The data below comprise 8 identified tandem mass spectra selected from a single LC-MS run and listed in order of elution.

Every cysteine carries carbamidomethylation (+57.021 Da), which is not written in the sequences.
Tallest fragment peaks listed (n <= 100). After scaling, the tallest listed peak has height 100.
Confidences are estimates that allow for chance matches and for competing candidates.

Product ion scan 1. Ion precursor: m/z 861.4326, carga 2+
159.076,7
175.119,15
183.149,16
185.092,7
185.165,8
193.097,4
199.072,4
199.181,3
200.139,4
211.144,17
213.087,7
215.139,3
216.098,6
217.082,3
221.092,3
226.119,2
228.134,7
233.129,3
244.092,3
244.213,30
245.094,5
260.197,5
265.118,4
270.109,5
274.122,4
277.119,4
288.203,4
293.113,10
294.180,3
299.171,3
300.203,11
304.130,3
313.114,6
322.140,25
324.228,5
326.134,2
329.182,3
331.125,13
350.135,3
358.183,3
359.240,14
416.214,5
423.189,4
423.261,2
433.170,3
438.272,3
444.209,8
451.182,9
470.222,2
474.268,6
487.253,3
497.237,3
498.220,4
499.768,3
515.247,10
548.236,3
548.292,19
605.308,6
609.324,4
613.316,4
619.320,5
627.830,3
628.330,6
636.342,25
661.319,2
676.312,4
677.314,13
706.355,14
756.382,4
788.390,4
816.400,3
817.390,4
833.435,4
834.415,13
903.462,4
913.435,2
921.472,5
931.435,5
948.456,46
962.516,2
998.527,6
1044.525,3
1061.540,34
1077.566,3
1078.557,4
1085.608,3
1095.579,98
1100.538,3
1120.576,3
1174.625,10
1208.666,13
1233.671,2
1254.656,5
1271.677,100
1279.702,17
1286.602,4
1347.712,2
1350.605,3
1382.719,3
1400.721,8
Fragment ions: 159.076 b2+; 175.119 y1+; 183.149 int(PL-CO); 193.097 int(GY-CO); 200.139 int(LN-CO); 211.144 int(PL); 221.092 int(GY); 228.134 int(LN); 265.118 int(YE-CO); 288.203 y2+; 293.113 int(YE); 304.130 b3-H2O+; 322.140 b3+; 324.228 int(PLL); 350.135 int(GYE); 359.240 y3+; 423.189 a4+; 433.170 b4-H2O+; 438.272 int(PLLN); 451.182 b4+; 474.268 y4+; 548.236 b5+; 605.308 y5+; 627.830 y11-NH3++; 636.342 y11++; 661.319 b6+; 706.355 y6+; 816.400 y7-H2O+; 817.390 y7-NH3+; 834.415 y7+; 931.435 y8-NH3+; 948.456 y8+; 1061.540 y9+; 1174.625 y10+; 1254.656 y11-NH3+; 1271.677 y11+; 1382.719 y12-H2O+; 1400.721 y12+
Top candidate: TGYEPLLNQTMDAIR
ID confidence: high, 99%
Calculated mass: 1720.8454 Da
Error: +3.0 ppm
Explained intensity: 51%
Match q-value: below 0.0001
Measured neutral mass: 1720.851 Da
Probably co-isolated: DTNIALPPIGLQEADR/2 at m/z 861.95, with 217.082 b2+; 331.125 b3+; 444.209 b4+; 515.247 b5+; 628.330 b6+; 788.390 y7+; 998.527 y9+; 1095.579 y10+; 1208.666 y11+; 1279.702 y12+

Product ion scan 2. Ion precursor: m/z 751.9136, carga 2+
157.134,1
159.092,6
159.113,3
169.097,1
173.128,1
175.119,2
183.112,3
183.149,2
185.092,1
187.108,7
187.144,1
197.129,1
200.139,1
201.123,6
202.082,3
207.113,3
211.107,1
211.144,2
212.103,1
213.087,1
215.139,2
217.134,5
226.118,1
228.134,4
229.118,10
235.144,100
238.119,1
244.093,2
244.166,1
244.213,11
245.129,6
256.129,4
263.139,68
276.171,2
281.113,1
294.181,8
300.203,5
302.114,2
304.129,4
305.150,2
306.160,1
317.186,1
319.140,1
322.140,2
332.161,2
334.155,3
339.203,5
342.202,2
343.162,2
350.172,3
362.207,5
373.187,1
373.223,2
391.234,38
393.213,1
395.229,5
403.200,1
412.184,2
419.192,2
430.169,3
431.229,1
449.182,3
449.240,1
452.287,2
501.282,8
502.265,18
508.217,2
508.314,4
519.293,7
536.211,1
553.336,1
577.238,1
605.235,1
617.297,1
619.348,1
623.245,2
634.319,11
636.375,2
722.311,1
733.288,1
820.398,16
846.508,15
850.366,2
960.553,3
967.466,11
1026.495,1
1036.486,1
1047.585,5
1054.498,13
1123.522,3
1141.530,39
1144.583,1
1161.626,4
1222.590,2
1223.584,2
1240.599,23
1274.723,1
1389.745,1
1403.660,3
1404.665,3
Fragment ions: 201.123 a2+; 211.107 b2-H2O+; 229.118 b2+; 276.171 y2-H2O+; 294.181 y2+; 342.202 b3+; 395.229 y3+; 508.314 y4+; 619.348 y5-NH3+; 636.375 y5+; 846.508 y7+; 960.553 y8+; 1047.585 y9+; 1161.626 y10+; 1274.723 y11+; 1389.745 y12+
Top candidate: IDLNSNPLQITFK
ID confidence: fairly high, 90%
Calculated mass: 1501.8140 Da
Error: -0.9 ppm
Explained intensity: 12%
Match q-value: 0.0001
Organism: Entamoeba histolytica
Measured neutral mass: 1501.813 Da
Probably co-isolated: VYVSSFWDQPFK/2 at m/z 751.87, with 263.139 b2+; 362.207 b3+; 391.234 y3+; 449.240 b4+; 519.293 y4+; 634.319 y5+; 820.398 y6+; 967.466 y7+; 1054.498 y8+; 1141.530 y9+; 1240.599 y10+; 1403.660 y11+

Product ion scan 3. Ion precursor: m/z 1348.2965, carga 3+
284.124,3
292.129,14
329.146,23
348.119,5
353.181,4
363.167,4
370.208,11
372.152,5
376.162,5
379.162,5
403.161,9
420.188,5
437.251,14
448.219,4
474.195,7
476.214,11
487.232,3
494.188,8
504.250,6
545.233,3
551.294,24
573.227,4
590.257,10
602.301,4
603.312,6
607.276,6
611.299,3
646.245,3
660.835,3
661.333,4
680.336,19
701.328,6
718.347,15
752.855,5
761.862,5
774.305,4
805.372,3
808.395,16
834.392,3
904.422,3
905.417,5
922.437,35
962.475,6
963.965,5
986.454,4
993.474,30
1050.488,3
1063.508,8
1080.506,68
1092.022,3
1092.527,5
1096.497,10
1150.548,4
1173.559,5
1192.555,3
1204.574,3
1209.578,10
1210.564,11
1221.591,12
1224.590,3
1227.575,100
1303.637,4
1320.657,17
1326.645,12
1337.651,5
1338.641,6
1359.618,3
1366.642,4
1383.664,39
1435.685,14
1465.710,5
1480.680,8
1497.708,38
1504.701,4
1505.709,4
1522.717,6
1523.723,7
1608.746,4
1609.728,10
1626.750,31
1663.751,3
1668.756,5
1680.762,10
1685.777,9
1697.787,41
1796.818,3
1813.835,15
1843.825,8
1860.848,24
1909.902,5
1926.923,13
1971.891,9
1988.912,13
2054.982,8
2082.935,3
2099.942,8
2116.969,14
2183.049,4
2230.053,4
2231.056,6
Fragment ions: 292.129 int(YQ); 329.146 b3+; 363.167 int(QYA); 370.208 int(QIQ); 372.152 int(NQE); 376.162 int(NFN); 379.162 int(SYQ); 420.188 int(QQY); 437.251 y3+; 448.219 a4+; 476.214 b4+; 494.188 int(DSYQ); 551.294 y4+; 573.227 b5-NH3+; 590.257 b5+; 603.312 int(PFTSAV); 611.299 b11++; 660.835 b12++; 661.333 b12++ iso1; 680.336 y5+; 701.328 b6-NH3+; 718.347 b6+; 752.855 b14-H2O++; 761.862 b14++; 805.372 y14-NH3++; 808.395 y6+; 834.392 b15-H2O++; 904.422 y7-H2O+; 905.417 y7-NH3+; 922.437 y7+; 962.475 b8+; 963.965 b17++; 986.454 y17-NH3++; 993.474 y8+; 1080.506 y9+; 1092.022 b19++; 1092.527 b19++ iso1; 1150.548 b10+; 1173.559 b20++; 1204.574 b11-NH3+; 1221.591 b11+; 1227.575 y10+; 1303.637 b12-NH3+; 1320.657 b12+; 1326.645 y11+; 1366.642 y12-NH3+; 1383.664 y12+; 1435.685 b13+; 1480.680 y13-NH3+; 1497.708 y13+; 1504.701 b14-H2O+; 1505.709 b14-H2O+ iso1; 1522.717 b14+; 1523.723 b14+ iso1; 1608.746 y14-H2O+; 1609.728 y14-NH3+; 1626.750 y14+; 1668.756 b15-NH3+; 1680.762 y15-NH3+; 1685.777 b15+; 1697.787 y15+; 1796.818 b16-NH3+; 1813.835 b16+; 1843.825 y16-NH3+; 1860.848 y16+; 1909.902 b17-NH3+; 1926.923 b17+; 1971.891 y17-NH3+; 1988.912 y17+; 2054.982 b18+; 2099.942 y18-NH3+; 2116.969 y18+; 2183.049 b19+; 2230.053 y19+; 2231.056 y19+ iso1
Top candidate: DVNFNKPFTSAVDSYQIQQYAENGVFSANQENYVR
ID confidence: high, 99%
Calculated mass: 4041.8769 Da
Error: -2.3 ppm
Explained intensity: 87%
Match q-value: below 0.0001
Organism: Entamoeba histolytica
Measured neutral mass: 4041.868 Da

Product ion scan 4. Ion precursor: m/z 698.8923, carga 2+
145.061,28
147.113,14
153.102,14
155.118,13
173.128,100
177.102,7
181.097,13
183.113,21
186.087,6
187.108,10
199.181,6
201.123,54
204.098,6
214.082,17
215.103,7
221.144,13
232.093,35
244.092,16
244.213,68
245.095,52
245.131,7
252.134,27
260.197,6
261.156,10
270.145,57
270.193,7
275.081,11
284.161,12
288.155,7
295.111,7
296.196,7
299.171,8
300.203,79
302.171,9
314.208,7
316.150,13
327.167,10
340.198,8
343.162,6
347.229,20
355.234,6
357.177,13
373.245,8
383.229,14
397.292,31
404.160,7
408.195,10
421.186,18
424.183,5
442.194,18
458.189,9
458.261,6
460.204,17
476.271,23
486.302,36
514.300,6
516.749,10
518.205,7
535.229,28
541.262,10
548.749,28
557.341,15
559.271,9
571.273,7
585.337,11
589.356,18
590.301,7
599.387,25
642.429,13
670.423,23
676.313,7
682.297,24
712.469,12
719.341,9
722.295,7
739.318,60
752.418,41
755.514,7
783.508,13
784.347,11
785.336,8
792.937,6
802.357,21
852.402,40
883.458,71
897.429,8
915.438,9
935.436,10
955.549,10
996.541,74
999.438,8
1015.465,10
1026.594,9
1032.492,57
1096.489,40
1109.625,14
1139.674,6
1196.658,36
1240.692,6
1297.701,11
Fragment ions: 147.113 y1+; 173.128 a2+; 183.113 b2-H2O+; 201.123 b2+; 260.197 y2+; 270.145 b3-H2O+; 284.161 int(TSI-H2O); 288.155 b3+; 296.196 int(SIL-H2O); 302.171 int(TSI); 314.208 int(SIL); 347.229 y3+; 383.229 b4-H2O+; 408.195 int(LMY); 458.261 y4-H2O+; 476.271 y4+; 589.356 y5+; 752.418 y6+; 883.458 y7+; 996.541 y8+; 1109.625 y9+; 1196.658 y10+; 1297.701 y11+
Top candidate: VTSILMYIESIK
ID confidence: high, 99%
Calculated mass: 1395.7683 Da
Error: +1.2 ppm
Explained intensity: 33%
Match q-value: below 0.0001
Organism: Entamoeba histolytica
Measured neutral mass: 1395.770 Da

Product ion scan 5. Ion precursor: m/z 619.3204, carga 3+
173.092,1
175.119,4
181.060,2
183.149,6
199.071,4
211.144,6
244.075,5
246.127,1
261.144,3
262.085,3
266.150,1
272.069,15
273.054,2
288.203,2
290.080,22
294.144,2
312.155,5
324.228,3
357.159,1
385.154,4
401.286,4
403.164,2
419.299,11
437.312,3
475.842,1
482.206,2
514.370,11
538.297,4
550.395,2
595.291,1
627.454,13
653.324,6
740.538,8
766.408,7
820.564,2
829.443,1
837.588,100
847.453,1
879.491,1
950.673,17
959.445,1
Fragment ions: 175.119 y1+; 538.297 y4+; 653.324 y5+; 766.408 y6+; 879.491 y7+; 959.445 b8-H2O+
Top candidate: DNKFELETIIDSLYR
ID confidence: fairly high, 90%
Calculated mass: 1854.9363 Da
Error: +1.6 ppm
Explained intensity: 8%
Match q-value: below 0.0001
Organism: Entamoeba histolytica
Measured neutral mass: 1854.939 Da

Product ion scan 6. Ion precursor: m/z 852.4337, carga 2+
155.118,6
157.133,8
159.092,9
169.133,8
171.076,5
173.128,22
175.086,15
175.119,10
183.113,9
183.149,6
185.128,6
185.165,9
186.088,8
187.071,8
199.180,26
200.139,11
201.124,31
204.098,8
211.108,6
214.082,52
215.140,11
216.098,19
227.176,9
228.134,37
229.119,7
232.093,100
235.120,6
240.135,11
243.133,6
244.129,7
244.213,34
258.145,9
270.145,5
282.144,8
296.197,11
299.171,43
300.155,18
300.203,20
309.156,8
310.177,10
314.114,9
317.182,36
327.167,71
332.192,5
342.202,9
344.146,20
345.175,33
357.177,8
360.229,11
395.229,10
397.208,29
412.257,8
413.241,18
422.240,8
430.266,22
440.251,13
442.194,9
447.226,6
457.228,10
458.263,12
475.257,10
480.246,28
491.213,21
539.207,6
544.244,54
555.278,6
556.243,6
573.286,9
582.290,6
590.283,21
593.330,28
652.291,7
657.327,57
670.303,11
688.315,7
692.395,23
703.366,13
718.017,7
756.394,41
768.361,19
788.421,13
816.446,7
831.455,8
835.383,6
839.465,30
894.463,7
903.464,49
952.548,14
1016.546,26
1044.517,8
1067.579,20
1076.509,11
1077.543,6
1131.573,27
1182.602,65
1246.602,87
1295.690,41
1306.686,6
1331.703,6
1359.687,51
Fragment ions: 173.128 int(SL-CO); 183.113 int(SL-H2O); 199.180 int(LL-CO); 201.124 int(SL); 204.098 a3+; 214.082 b3-H2O+; 227.176 int(LL); 229.119 int(LD); 232.093 b3+; 240.135 int(GSL-H2O); 258.145 int(GSL); 310.177 y2+; 317.182 a4+; 327.167 b4-H2O+; 342.202 int(LLD); 344.146 int(LDD); 345.175 b4+; 360.229 int(LFV); 397.208 y3+; 430.266 a5+; 440.251 b5-H2O+; 447.226 int(VIM[Oxidation]S); 457.228 int(LLDD); 458.263 b5+; 475.257 int(DLFV); 480.246 y4-CH4SO+; 491.213 int(DDLF); 544.244 y4+; 555.278 b6-H2O+; 573.286 b6+; 593.330 y5-CH4SO+; 657.327 y5+; 670.303 b7-H2O+; 688.315 b7+; 692.395 y6-CH4SO+; 756.394 y6+; 839.465 y7-CH4SO+; 903.464 y7+; 952.548 y8-CH4SO+; 1016.546 y8+; 1067.579 y9-CH4SO+; 1131.573 y9+; 1182.602 y10-CH4SO+; 1246.602 y10+; 1295.690 y11-CH4SO+; 1359.687 y11+
Top candidate: SGSLLDDLFVIM[Oxidation]SYK
ID confidence: high, 99%
Calculated mass: 1702.8488 Da
Error: +2.4 ppm
Explained intensity: 69%
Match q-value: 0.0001
Organism: Entamoeba histolytica
Measured neutral mass: 1702.853 Da

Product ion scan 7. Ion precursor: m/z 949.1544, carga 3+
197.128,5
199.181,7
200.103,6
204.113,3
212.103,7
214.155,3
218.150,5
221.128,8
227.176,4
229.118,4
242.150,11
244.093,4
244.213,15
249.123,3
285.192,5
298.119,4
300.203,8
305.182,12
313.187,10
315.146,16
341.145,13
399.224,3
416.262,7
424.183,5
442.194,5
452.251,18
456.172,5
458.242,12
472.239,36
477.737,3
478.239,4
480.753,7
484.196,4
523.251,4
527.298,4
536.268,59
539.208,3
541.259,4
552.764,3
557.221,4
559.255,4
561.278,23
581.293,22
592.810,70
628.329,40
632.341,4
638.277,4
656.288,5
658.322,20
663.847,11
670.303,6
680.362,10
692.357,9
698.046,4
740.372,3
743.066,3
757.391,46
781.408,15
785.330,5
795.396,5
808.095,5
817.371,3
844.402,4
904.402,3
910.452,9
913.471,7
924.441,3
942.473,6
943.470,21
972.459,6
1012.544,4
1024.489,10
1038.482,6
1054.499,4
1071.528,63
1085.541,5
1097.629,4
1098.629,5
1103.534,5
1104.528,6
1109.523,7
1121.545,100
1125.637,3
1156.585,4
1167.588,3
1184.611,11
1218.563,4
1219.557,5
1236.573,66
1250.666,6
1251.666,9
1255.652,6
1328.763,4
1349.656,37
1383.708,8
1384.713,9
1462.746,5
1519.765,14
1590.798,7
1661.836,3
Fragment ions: 197.128 b2+; 199.181 int(LI-CO); 200.103 int(AAG); 212.103 int(PN); 214.155 int(QL-CO); 218.150 y2+; 227.176 int(LI); 229.118 int(ID); 242.150 int(QL); 244.093 int(NE); 305.182 y3+; 313.187 int(QLA); 315.146 int(WQ); 341.145 int(PNE); 399.224 int(GLID); 442.194 int(PNET); 452.251 y4+; 456.172 int(DPNE); 527.298 int(VWQL); 541.259 int(PNETV); 552.764 y10-NH3++; 559.255 int(PVNTM[Oxidation]); 561.278 y10++; 581.293 y5+; 658.322 b6+; 670.303 int(PNETVE); 680.362 y6+; 740.372 b7-NH3+; 757.391 b7+; 781.408 y7+; 910.452 y8+; 943.470 b8+; 1024.489 y9+; 1054.499 b9-NH3+; 1071.528 b9+; 1103.534 y10-H2O+; 1104.528 y10-NH3+; 1121.545 y10+; 1167.588 b10-NH3+; 1184.611 b10+; 1218.563 y11-H2O+; 1219.557 y11-NH3+; 1236.573 y11+; 1255.652 b11+; 1349.656 y12+; 1383.708 b13+; 1384.713 b13+ iso1; 1462.746 y13+; 1519.765 y14+; 1590.798 y15+; 1661.836 y16+
Top candidate: VPVNTM[Oxidation]VWQLAAGLIDPNETVEFSAK
ID confidence: high, 98%
Calculated mass: 2844.4368 Da
Error: +1.6 ppm
Explained intensity: 61%
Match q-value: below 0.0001
Organism: Entamoeba histolytica
Measured neutral mass: 2844.441 Da

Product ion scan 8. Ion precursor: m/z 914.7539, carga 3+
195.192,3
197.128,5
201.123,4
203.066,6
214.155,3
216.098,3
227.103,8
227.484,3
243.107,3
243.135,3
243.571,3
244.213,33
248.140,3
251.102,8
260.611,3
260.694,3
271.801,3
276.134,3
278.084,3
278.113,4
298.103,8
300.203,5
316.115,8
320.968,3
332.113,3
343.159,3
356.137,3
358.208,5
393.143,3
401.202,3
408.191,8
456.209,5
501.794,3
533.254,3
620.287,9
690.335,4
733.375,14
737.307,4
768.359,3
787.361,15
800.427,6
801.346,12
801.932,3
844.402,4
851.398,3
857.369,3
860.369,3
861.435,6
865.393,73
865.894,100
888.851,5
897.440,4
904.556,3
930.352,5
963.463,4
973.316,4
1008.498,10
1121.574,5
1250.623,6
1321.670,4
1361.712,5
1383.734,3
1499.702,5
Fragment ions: 201.123 y2-NH3+; 251.102 a2+; 533.254 y5+; 620.287 y6+; 733.375 y7+; 844.402 y8-NH3+; 861.435 y8+; 1008.498 y9+; 1121.574 y10+; 1250.623 y11+; 1321.670 y12+
Top candidate: DYYNDLTPEYFAELFQISEDAAK
ID confidence: fairly high, 90%
Calculated mass: 2741.2385 Da
Error: +0.5 ppm
Explained intensity: 15%
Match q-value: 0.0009
Organism: Entamoeba histolytica
Measured neutral mass: 2741.240 Da

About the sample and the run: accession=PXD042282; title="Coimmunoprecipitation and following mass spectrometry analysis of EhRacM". The biological material was derived from Entamoeba histolytica HM-1:IMSS. Experimental condition: strain: HM-1:IMSS; material: trophozoites; genotype: empty vector (pEhEx-HA mock); treatment: DSP crosslinking; medium: BIS medium; extract: anti-HA co-immunoprecipitation eluate. The digesting enzyme was trypsin. The spectra were recorded on Orbitrap Fusion Lumos.